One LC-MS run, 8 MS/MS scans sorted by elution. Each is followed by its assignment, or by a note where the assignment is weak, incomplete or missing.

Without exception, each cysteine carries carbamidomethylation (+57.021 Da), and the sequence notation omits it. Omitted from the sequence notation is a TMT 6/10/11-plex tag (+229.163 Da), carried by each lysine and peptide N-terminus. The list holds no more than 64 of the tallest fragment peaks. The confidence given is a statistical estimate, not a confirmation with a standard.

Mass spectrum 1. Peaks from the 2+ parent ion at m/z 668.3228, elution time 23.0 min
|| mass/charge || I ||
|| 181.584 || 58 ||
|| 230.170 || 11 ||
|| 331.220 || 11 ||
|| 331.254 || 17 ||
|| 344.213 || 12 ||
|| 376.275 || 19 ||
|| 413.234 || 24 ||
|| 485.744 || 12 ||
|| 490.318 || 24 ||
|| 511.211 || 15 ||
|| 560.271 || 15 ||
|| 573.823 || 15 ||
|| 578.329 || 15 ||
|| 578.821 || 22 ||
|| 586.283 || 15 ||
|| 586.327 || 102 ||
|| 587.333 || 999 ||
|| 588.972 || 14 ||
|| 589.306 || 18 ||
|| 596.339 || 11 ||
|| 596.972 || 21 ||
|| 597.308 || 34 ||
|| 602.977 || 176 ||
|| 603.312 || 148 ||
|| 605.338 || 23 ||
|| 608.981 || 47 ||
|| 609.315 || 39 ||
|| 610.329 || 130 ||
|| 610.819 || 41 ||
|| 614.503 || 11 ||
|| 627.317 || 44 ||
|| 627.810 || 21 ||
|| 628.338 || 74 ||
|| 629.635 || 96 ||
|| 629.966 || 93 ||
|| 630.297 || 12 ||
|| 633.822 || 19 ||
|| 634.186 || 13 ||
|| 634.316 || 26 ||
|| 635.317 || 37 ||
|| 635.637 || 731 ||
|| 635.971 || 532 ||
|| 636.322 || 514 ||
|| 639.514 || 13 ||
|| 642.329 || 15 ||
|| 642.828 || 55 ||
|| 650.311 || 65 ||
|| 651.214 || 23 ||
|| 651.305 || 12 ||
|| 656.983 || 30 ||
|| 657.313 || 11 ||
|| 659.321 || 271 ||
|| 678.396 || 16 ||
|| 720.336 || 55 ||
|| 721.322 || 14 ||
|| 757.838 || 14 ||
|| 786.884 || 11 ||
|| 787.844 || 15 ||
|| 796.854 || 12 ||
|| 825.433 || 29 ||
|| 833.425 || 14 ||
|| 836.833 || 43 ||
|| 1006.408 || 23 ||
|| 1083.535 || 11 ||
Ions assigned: [(230.170, "tag ion"), (344.213, "b_1"), (376.275, "y_1"), (413.234, "b_2-98"), (490.318, "y_2"), (511.211, "b_2"), (560.271, "b_3-98"), (636.322, "precursor-64^2"), (659.321, "precursor-18^2"), (678.396, "y_4"), (825.433, "y_5")]
Best hit: NS(ph)M(ox)STNK 0.90

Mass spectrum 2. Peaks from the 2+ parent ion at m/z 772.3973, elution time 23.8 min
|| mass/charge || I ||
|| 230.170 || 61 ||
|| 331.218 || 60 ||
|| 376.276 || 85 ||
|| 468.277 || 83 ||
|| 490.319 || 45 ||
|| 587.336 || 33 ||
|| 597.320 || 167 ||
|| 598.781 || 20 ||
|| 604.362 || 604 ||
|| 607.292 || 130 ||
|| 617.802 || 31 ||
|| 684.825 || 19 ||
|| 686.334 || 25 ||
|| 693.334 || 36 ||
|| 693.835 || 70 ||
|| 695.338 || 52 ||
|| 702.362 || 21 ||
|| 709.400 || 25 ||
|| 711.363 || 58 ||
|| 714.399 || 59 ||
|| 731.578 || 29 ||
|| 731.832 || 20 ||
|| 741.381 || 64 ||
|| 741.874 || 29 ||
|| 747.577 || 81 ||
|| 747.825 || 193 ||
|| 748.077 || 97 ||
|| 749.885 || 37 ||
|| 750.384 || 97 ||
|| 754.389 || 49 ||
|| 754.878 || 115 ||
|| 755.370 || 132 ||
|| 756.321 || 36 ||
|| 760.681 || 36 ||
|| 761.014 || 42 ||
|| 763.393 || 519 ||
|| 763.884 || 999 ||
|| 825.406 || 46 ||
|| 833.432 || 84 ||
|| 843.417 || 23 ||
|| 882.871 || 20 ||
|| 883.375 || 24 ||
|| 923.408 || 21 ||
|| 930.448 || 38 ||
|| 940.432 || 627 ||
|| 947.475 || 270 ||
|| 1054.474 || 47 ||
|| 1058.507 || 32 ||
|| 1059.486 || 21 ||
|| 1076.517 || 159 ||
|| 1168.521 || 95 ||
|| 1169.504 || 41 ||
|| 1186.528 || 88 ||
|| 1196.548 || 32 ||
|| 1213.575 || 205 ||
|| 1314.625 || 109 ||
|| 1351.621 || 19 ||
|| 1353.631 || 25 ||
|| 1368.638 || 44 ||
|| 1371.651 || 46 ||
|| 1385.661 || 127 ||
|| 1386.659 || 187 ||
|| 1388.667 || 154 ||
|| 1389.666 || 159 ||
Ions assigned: [(230.170, "tag ion"), (331.218, "b_1"), (376.276, "y_1"), (468.277, "b_2"), (490.319, "y_2"), (587.336, "y_3-17"), (597.320, "b_3"), (598.781, "y_8-17^2"), (604.362, "y_3"), (607.292, "y_8^2"), (702.362, "y_4-17"), (711.363, "b_4"), (763.393, "precursor-18^2"), (763.884, "precursor-17^2"), (825.406, "b_5"), (833.432, "y_5"), (923.408, "b_6-17"), (930.448, "y_6-17"), (940.432, "b_6"), (947.475, "y_6"), (1054.474, "b_7"), (1058.507, "y_7-18"), (1059.486, "y_7-17"), (1076.517, "y_7"), (1168.521, "b_8"), (1196.548, "y_8-17"), (1213.575, "y_8")]
Best hit: THENNDNNK 0.99

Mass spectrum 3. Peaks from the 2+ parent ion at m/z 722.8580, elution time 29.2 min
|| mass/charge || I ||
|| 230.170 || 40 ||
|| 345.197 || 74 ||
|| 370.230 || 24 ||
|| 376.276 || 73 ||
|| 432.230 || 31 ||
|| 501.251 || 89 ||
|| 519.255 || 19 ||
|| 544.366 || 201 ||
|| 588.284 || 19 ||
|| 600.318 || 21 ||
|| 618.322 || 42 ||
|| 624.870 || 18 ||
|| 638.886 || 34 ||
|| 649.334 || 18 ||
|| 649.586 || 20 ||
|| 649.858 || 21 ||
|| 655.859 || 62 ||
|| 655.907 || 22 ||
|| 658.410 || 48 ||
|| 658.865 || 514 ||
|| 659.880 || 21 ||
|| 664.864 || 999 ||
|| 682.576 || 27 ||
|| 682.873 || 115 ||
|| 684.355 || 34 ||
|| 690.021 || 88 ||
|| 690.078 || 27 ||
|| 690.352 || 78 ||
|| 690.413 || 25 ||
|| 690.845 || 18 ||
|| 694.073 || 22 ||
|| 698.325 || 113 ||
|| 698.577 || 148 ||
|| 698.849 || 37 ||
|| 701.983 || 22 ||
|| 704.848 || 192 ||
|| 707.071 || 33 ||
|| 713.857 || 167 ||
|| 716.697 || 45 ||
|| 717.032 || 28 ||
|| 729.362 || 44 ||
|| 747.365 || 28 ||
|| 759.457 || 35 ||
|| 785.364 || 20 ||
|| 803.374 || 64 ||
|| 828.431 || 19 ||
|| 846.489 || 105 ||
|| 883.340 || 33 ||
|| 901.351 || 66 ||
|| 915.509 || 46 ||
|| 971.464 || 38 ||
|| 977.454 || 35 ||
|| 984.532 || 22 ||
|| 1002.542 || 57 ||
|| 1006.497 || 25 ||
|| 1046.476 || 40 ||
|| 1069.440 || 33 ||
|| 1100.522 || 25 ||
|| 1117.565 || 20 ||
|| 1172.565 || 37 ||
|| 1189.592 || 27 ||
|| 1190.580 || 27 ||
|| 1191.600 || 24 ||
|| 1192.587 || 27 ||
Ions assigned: [(230.170, "tag ion"), (345.197, "b_1"), (376.276, "y_1"), (432.230, "b_2"), (501.251, "b_3-98"), (544.366, "y_3"), (588.284, "b_4-98"), (658.410, "y_4"), (713.857, "precursor-18^2"), (759.457, "y_5"), (803.374, "b_6-98"), (846.489, "y_6"), (883.340, "b_6-18"), (901.351, "b_6"), (915.509, "y_7-98"), (971.464, "b_8-98"), (1002.542, "y_8-98"), (1069.440, "b_8"), (1100.522, "y_8")]
Best hit: DSS(ph)STNPAK 0.80 / DSSS(ph)TNPAK 0.15
Positional isomers that this scan does not fully resolve.

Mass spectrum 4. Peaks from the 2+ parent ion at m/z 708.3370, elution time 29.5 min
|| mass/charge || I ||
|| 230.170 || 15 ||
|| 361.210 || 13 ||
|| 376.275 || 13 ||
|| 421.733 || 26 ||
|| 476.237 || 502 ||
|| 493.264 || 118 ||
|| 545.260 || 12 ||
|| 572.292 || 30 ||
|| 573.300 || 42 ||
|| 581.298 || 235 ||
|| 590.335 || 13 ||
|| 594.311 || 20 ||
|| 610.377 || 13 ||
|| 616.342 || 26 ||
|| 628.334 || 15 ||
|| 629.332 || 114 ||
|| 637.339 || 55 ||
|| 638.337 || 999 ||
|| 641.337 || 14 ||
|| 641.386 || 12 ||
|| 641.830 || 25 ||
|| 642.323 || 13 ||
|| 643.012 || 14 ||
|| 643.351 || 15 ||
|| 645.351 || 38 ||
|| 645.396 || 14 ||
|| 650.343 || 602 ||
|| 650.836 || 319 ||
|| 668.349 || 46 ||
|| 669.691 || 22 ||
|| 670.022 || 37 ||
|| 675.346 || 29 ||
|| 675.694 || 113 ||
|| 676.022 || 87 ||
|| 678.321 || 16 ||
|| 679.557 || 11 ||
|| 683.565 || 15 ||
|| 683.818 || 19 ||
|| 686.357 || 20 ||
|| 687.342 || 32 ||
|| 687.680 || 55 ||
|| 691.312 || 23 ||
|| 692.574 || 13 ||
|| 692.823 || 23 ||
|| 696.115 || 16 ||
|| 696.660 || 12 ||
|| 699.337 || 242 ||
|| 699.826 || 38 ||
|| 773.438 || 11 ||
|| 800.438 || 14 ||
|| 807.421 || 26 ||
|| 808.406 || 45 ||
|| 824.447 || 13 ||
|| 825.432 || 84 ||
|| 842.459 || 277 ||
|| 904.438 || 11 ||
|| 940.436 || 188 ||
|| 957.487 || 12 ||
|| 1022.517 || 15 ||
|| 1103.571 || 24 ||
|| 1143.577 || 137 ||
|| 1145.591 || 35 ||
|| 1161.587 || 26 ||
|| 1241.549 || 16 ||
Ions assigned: [(230.170, "tag ion"), (361.210, "b_1"), (421.733, "y_7-98^2"), (476.237, "b_2"), (545.260, "b_3-18"), (572.292, "b_8-98^2"), (641.386, "y_5-98"), (699.337, "precursor-18^2"), (699.826, "precursor-17^2"), (842.459, "y_7-98"), (904.438, "b_6"), (940.436, "y_7"), (957.487, "y_8-98"), (1143.577, "b_8-98"), (1241.549, "b_8")]
Best hit: MDSNNIT(ph)RR 0.90 / MDS(ph)NNITRR 0.10
Positional isomers that this scan does not fully resolve.

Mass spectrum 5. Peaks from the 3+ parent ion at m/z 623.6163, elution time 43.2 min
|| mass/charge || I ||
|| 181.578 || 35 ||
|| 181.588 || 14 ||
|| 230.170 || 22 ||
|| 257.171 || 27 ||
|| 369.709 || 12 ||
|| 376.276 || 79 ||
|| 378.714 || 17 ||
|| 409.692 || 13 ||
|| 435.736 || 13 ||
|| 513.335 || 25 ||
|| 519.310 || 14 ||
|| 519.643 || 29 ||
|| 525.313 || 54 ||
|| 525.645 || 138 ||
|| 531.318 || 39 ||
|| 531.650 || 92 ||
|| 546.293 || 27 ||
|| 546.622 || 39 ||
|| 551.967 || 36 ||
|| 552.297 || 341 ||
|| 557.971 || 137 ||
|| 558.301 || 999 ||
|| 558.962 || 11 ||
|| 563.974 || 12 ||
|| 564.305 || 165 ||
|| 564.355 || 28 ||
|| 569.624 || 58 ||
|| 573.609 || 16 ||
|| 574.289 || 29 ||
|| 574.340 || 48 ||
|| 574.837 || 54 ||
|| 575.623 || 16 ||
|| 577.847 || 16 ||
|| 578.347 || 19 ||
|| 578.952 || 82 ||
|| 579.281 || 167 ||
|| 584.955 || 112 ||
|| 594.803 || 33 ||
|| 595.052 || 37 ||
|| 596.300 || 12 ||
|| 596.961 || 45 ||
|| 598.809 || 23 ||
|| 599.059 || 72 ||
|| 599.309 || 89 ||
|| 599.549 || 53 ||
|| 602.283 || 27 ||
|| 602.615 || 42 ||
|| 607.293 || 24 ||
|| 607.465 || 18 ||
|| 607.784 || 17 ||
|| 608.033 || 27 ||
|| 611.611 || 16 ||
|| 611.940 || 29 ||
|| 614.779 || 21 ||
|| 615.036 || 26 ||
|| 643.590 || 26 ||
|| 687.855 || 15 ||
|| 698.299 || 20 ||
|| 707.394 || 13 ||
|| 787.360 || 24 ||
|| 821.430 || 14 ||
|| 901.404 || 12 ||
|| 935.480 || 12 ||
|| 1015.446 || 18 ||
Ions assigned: [(230.170, "tag ion"), (257.171, "y_2^2"), (376.276, "y_1"), (378.714, "y_5-98^2"), (435.736, "y_6-98^2"), (513.335, "y_2"), (574.289, "y_8-98^2"), (596.300, "a_3"), (687.855, "y_10-98^2"), (698.299, "b_10-98^2"), (787.360, "b_4"), (901.404, "b_5"), (1015.446, "b_6")]
Best hit: S(ph)NIYNNS(ph)SSHK 0.35 / S(ph)NIYNNSS(ph)SHK 0.30 / S(ph)NIYNNSSS(ph)HK 0.20
Positional isomers that this scan does not fully resolve.

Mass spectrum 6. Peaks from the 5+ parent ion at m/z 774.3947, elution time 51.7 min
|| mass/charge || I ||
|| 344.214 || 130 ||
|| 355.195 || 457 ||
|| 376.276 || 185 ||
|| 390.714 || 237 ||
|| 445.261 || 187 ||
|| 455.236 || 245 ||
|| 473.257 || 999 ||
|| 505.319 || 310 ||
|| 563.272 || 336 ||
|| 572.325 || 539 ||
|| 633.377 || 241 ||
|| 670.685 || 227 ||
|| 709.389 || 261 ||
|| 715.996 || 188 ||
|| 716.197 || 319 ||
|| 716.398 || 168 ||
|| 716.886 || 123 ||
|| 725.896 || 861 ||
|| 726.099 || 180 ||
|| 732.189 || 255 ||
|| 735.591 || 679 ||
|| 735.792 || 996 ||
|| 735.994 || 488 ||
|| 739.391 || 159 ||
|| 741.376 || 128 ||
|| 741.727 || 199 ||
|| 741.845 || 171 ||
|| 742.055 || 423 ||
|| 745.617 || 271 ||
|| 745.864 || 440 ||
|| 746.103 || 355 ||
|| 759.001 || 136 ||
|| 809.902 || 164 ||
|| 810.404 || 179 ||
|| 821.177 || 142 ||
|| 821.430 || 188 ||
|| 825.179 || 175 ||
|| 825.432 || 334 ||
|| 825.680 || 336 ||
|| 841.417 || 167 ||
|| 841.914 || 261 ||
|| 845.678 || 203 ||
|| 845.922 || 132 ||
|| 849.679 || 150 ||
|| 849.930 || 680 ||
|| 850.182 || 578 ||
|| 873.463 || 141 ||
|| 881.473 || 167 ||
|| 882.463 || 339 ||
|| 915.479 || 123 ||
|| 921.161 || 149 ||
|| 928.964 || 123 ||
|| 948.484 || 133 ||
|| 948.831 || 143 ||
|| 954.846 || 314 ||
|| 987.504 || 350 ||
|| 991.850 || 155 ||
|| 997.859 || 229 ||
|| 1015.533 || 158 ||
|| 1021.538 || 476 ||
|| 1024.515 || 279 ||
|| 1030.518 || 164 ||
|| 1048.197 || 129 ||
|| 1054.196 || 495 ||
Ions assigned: [(344.214, "b_1"), (355.195, "b_4^2"), (376.276, "y_1"), (390.714, "b_5^2"), (445.261, "a_2"), (455.236, "b_6^2"), (473.257, "b_2"), (505.319, "y_2"), (563.272, "b_8^2"), (572.325, "b_3"), (633.377, "y_3"), (709.389, "b_4"), (881.473, "y_10^2")]
Best hit: NEVHAETDVTKNET(ph)QEKEEQQQEK 0.60 / NEVHAETDVT(ph)KNETQEKEEQQQEK 0.30 / NEVHAET(ph)DVTKNETQEKEEQQQEK 0.05
Positional isomers that this scan does not fully resolve.

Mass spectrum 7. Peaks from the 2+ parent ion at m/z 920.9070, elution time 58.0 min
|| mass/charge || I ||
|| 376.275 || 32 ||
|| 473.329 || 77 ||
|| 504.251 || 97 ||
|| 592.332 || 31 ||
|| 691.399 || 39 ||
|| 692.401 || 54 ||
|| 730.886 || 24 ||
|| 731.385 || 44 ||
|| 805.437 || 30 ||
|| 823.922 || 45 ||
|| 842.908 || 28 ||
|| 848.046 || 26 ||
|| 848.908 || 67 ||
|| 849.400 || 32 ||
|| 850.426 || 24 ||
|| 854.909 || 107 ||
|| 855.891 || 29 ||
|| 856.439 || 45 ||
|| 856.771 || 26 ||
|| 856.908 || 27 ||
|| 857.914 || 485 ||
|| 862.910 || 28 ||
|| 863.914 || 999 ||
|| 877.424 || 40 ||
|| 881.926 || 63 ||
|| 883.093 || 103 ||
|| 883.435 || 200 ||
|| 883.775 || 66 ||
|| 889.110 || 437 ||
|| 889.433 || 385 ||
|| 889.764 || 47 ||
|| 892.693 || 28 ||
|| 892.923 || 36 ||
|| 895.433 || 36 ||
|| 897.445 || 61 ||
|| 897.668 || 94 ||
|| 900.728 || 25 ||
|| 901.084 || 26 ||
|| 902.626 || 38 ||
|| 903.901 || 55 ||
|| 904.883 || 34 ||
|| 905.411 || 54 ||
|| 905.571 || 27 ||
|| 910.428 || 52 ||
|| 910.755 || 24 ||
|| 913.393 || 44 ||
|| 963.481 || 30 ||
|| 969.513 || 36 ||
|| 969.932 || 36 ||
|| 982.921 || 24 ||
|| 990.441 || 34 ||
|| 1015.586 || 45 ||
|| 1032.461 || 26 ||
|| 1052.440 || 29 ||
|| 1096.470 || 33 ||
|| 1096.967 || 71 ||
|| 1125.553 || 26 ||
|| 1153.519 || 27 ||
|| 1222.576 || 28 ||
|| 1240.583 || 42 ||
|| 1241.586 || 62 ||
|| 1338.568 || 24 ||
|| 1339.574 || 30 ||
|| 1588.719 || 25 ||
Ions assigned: [(504.251, "y_4"), (592.332, "b_3"), (691.399, "b_4"), (805.437, "b_5"), (1052.440, "y_9-98")]
Best hit: NTFVNYS(ph)SDNNTR 0.55 / NTFVNYSS(ph)DNNTR 0.35
Positional isomers that this scan does not fully resolve.

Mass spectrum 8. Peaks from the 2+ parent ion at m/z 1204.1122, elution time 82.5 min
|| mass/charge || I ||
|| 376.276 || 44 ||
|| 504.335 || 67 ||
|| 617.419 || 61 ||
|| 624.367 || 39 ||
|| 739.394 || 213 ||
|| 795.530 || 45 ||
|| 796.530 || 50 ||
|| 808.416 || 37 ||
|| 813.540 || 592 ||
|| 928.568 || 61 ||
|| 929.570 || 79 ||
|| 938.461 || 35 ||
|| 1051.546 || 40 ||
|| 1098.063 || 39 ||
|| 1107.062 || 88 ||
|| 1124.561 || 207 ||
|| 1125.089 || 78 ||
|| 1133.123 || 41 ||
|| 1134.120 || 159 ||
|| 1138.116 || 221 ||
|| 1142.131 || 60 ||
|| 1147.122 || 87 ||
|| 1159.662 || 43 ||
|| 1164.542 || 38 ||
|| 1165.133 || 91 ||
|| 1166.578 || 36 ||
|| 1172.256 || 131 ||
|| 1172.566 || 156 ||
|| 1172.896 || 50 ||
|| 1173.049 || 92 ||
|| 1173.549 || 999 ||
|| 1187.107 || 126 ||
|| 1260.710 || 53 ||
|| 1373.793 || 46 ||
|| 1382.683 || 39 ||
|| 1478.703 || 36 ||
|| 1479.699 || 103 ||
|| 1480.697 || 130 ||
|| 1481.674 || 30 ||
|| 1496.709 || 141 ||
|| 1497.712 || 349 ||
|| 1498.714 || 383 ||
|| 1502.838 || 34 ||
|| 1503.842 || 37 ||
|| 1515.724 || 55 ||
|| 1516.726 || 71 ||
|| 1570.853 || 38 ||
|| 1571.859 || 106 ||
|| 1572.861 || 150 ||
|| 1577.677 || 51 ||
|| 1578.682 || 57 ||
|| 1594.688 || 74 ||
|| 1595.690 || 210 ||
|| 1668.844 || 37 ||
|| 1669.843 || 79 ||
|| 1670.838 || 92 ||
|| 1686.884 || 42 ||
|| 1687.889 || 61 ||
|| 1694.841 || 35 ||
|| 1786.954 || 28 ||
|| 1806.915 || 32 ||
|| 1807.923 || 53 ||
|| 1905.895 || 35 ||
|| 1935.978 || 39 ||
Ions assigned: [(376.276, "y_1"), (504.335, "y_2"), (617.419, "y_3"), (624.367, "b_4"), (739.394, "b_5"), (808.416, "b_6-98"), (813.540, "y_5"), (928.568, "y_6"), (1496.709, "b_12-98"), (1570.853, "y_12-98"), (1594.688, "b_12"), (1668.844, "y_12")]
Best hit: GHTVDS(ph)ELTTEDPVIQK 0.55 / GHTVDSELT(ph)TEDPVIQK 0.25 / GHTVDSELTT(ph)EDPVIQK 0.20
Positional isomers that this scan does not fully resolve.

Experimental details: The specimen is from Plasmodium falciparum 3D7. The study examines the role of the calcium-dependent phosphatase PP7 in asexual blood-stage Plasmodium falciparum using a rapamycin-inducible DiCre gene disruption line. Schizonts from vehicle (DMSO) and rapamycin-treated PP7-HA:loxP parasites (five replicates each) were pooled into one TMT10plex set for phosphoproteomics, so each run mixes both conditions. Sample details: strain: 3D7 DiCre PP7-HA:loxP; material: schizonts (saponin-lysed parasite pellet); medium: RPMI 1640 with Albumax II in human erythrocytes; extract: SMOAC phosphopeptide enrichment, basic reversed-phase fractionation; tmt channels: vehicle (DMSO) vs rapamycin-induced PP7 disruption, 5 each; fraction: fraction 4. Digested with trypsin. Instrument: Orbitrap Eclipse (fragmentation by CID).